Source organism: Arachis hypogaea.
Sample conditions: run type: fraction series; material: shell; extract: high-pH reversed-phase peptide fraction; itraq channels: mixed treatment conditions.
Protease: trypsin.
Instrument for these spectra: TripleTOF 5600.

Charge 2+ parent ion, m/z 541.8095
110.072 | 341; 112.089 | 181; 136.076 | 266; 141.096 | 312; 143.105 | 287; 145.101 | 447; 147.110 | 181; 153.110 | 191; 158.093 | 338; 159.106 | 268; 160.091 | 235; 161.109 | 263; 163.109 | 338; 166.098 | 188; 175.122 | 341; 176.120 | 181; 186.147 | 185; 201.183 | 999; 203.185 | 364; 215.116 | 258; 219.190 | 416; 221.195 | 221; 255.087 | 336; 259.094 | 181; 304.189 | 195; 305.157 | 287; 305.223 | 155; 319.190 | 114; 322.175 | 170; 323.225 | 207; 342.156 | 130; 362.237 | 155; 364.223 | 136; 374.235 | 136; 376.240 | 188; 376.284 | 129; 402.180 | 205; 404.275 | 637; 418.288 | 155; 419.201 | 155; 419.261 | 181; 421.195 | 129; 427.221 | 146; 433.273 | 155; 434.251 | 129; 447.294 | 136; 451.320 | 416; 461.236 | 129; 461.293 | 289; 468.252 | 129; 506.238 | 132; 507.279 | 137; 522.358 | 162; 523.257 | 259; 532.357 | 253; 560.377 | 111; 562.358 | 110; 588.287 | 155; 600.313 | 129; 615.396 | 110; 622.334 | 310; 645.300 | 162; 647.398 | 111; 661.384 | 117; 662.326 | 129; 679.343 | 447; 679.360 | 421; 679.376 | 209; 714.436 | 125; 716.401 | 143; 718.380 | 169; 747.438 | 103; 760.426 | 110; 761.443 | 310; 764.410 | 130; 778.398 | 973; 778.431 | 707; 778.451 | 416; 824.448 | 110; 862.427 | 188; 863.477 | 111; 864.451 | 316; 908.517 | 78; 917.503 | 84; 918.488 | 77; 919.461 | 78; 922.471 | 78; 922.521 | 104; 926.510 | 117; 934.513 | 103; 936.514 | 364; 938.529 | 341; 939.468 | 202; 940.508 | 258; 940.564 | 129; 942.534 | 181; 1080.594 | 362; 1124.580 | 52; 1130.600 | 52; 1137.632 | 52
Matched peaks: y1 175.12, y4 523.26, y5 622.33, y6 679.36, b1 404.28, b3 560.38, b4 647.40, b5 761.44, b6 908.52, y1-NH3 158.09, y2-NH3 305.16, y3-NH3 419.20, y4-NH3 506.24, y6-NH3 662.33, a1 376.28, imm R-NH3 112.09
Likeliest peptide: (+304.21)-VGVSNFR (near certain)
Error: -13.2 ppm
Explained intensity: 18%
Bonds covered: 6 of 6
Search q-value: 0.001
Observed mass: 1081.604 Da